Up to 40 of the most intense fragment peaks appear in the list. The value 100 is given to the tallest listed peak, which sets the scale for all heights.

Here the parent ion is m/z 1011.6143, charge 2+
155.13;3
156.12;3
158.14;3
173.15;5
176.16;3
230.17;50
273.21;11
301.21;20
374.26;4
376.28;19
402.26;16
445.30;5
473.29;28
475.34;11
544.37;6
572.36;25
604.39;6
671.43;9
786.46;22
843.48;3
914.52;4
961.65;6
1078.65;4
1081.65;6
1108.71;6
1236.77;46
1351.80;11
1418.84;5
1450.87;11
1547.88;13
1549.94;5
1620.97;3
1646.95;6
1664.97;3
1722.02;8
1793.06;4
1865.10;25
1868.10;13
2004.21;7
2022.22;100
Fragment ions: {"376.28": "y1", "475.34": "y2", "604.39": "y3", "961.65": "y4", "1108.71": "y5", "1236.77": "y7", "1351.80": "y8", "1450.87": "y9", "1549.94": "y10", "1620.97": "y11", "1722.02": "y12", "301.21": "b1", "402.26": "b2", "473.29": "b3", "572.36": "b4", "671.43": "b5", "786.46": "b6", "843.48": "b7", "914.52": "b8", "1418.84": "b10", "1547.88": "b11", "1646.95": "b12", "273.21": "a1", "374.26": "a2", "445.30": "a3", "544.37": "a4", "2022.22": "prec", "230.17": "cleaved tag"}
Leading candidate: (+229.16)-ATAVVDGAFK(+229.16)EVK(+229.16)
Chance of being right: 0.99
Competing matches: none
Mods: a TMT 6/10/11-plex tag on the N-terminus, a TMT 6/10/11-plex tag on K10 and a TMT 6/10/11-plex tag on K13
Mass error: +0.5 ppm
Share of listed intensity explained: 85%
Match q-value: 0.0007
Stretches of unproven order: none

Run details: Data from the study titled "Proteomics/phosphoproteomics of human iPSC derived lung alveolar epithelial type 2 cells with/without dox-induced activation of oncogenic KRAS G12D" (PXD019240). The sample was prepared from Homo sapiens. Conditions of this sample: strain: iPSC line with NKX2-1 GFP and SFTPC tdTomato reporters; material: iPSC-derived alveolar epithelial type 2 cells; genotype: doxycycline-inducible KRAS G12D in AAVS1; extract: whole proteome; tmt mix: doxycycline vs vehicle. Proteins were subjected to digestion with trypsin. MS/MS acquired on Q Exactive HF-X. Multiply charged fragments may be listed at their singly charged m/z, since the data were charge-deconvoluted.